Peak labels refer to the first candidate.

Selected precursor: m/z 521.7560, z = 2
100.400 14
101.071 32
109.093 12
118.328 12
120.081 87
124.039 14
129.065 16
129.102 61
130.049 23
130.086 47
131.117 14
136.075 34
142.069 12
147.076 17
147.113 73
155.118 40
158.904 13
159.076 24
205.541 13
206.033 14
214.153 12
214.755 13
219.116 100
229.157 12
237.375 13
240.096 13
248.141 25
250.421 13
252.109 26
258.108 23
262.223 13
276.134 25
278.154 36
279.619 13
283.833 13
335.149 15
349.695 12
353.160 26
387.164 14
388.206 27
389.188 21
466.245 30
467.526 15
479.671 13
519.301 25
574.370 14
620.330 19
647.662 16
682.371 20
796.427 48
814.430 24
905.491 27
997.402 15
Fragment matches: immonium Q 101.071 | y1-18 129.102 | y1-17 130.086 | immonium Y 136.075 | y1 147.113 | a2 219.116 | y2 278.154 | y3-17 389.188 | y4 519.301 | y5 682.371
Leading candidate: M(+15.99)VNYIQMK (confidence 99%)
Mods: oxidation on M1 | Elemental formula: C45H75N11O13S2 | Cleavages seen: 4 of 7 | From protein: Twinfilin-2 (TWF2, Q6IBS0) | Position in protein: 197-204 | Organism: Homo sapiens | Neutral mass: 1041.497 Da | Order not shown by the fragments: M1-N3, I5-Q6

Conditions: Taxonomy: Homo sapiens. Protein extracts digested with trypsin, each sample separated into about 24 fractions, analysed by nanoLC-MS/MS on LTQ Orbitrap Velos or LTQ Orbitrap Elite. Protease: trypsin. Method used for fragmentation: HCD.